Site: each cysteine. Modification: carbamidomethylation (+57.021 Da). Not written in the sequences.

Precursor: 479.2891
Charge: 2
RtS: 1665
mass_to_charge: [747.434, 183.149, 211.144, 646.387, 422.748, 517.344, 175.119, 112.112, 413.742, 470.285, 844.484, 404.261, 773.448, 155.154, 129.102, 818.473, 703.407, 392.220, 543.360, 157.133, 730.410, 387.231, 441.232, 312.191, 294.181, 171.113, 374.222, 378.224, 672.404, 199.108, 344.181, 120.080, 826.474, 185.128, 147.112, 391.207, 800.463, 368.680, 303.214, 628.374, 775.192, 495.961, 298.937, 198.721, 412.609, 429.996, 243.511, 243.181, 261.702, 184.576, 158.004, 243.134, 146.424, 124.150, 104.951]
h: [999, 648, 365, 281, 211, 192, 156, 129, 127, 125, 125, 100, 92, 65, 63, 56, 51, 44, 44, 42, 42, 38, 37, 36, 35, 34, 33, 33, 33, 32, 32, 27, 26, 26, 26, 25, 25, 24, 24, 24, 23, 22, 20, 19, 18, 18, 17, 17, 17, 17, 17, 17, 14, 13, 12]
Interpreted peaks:
175.119,y1+
303.214,y2+
404.261,y3+
517.344,y4+
646.387,y5+
747.434,y6+
374.222,y6++
818.473,y7+
211.144,b2+
312.191,b3+
441.232,b4+
387.231,y3-NH3+
628.374,y5-H2O+
730.410,y6-NH3+
800.463,y7-H2O+
294.181,b3-H2O+
112.112,a1+
183.149,a2+
470.285,p-H2O++
243.134,int EL
344.181,int TEL
Candidates, best first:
1. (+26.02)-LATELTKR (confidence 45%)
Observed mass: 956.564 Da

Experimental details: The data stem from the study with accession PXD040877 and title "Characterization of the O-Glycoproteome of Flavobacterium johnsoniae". The sample was sourced from Flavobacterium johnsoniae UW101. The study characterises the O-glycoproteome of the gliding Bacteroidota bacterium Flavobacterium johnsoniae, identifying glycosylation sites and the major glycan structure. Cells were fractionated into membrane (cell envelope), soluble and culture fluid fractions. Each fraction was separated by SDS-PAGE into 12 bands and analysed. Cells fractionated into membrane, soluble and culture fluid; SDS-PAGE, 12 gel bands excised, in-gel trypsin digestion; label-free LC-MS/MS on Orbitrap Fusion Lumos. Recorded for this sample: strain: UW101; extract: SDS-PAGE gel bands, trypsin digest. Peptides were generated by digestion with trypsin. Recorded on Orbitrap Fusion Lumos.